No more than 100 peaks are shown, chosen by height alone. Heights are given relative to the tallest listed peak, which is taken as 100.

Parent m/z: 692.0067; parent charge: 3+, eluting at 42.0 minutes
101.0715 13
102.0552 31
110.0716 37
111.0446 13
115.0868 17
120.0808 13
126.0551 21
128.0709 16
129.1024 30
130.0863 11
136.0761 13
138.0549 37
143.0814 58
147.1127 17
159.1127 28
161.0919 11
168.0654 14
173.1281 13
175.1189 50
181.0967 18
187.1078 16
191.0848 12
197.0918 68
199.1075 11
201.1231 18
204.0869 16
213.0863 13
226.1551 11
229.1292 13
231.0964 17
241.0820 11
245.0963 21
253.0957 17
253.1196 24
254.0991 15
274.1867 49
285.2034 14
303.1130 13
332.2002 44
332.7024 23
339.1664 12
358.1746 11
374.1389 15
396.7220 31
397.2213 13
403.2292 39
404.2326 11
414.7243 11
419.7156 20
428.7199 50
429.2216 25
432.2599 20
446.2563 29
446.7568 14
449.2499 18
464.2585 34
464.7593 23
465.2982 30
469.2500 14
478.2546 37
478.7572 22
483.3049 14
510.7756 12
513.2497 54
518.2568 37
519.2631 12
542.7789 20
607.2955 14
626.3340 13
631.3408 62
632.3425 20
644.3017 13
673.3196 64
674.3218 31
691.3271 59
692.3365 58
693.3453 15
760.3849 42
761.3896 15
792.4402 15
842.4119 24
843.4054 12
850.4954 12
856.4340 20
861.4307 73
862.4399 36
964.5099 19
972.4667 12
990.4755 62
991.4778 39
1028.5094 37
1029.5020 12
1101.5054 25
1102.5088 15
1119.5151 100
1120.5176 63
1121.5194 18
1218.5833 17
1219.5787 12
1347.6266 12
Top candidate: RKPTPM(+15.99)EVEETELDEVR (prob. 0.99)
Calculated monoisotopic mass: 2073.0048 Da; Mass error: -3.2 ppm; Source protein: CG6997 (CG6997, Q5IFB6); Location: 12-28; Protein's organism: Drosophila melanogaster; Observed mass: 2072.998 Da
Peak identities: 102.0552 -> imm E | 175.1189 -> y(1) | 274.1867 -> y(2) | 285.2034 -> b(2) | 374.1389 -> internal PM(+15.99)E | 403.2292 -> y(3) | 404.2326 -> y(3)+i | 419.7156 -> b(7)-H2O(2+) | 428.7199 -> b(7)(2+) | 429.2216 -> b(7)(2+)+i | 469.2500 -> b(8)-H2O(2+) | 478.2546 -> b(8)(2+) | 478.7572 -> b(8)(2+)+i | 483.3049 -> b(4) | 518.2568 -> y(4) | 519.2631 -> y(4)+i | 542.7789 -> b(9)(2+) | 607.2955 -> b(10)(2+) | 631.3408 -> y(5) | 632.3425 -> y(5)+i | 760.3849 -> y(6) | 761.3896 -> y(6)+i | 792.4402 -> b(7)-CH4SO | 856.4340 -> b(7) | 861.4307 -> y(7) | 862.4399 -> y(7)+i | 972.4667 -> y(8)-H2O | 990.4755 -> y(8) | 991.4778 -> y(8)+i | 1101.5054 -> y(9)-H2O | 1102.5088 -> y(9)-H2O+i | 1119.5151 -> y(9) | 1120.5176 -> y(9)+i | 1121.5194 -> y(9)+2i | 1218.5833 -> y(10) | 1219.5787 -> y(10)+i | 1347.6266 -> y(11)

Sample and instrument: Sample species: Drosophila melanogaster. Proteolysis was carried out with trypsin. Instrument used: Q Exactive. Fragmentation used: HCD.